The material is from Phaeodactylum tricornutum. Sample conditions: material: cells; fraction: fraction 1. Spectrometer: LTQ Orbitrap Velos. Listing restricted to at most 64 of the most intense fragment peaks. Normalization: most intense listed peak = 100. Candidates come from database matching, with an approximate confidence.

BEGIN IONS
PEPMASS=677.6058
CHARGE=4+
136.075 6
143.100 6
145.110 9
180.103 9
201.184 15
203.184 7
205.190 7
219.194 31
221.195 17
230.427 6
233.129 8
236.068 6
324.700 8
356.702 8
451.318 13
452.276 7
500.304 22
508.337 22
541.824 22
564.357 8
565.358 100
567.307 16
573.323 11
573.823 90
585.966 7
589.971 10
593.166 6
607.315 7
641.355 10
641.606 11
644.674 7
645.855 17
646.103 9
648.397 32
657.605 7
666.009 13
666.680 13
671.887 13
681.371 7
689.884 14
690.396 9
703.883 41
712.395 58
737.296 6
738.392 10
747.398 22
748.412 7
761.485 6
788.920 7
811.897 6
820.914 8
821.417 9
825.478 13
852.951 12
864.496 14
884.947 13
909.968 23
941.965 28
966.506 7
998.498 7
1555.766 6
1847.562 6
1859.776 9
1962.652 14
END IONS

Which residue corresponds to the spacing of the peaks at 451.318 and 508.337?
That is a gap of 57.019, so it matches glycine (G) (residue mass 57.021).

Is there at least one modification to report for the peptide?
Yep: an iTRAQ 8-plex tag on the N-terminus, an iTRAQ 8-plex tag on K3, oxidation on M4, oxidation on M8, oxidation on M12 and an iTRAQ 8-plex tag on K15.

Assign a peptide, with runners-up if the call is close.
[iTRAQ8plex]-FDK[iTRAQ8plex]M[Oxidation]PYSM[Oxidation]QNLM[Oxidation]GGK[iTRAQ8plex] (confidence 98%)

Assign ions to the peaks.
451.32  y(1)
508.34  y(2)
565.36  y(3)
712.40  y(4)
356.70  y(4)++
825.48  y(5)
452.28  b(1)
567.31  b(2)
500.30  b(3)++
573.82  b(4)++
703.88  b(6)++
747.40  b(7)++
820.91  b(8)++
884.95  b(9)++
941.97  b(10)++
998.50  b(11)++
648.40  y(4)-CH4SO
324.70  y(4)-CH4SO++
761.49  y(5)-CH4SO
738.39  b(7)-H2O++
737.30  internal PYSM[Oxidation]QN
136.08  imm Y
821.42  b(8)++ iso1

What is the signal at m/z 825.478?
That peak, m/z 825.478, is y(5): the last 5 residues (LMGGK), charge 1+.

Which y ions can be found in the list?
y1, y2, y3, y4 and y5.

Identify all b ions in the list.
b1, b2, b3, b4, b6, b7, b8, b9, b10 and b11.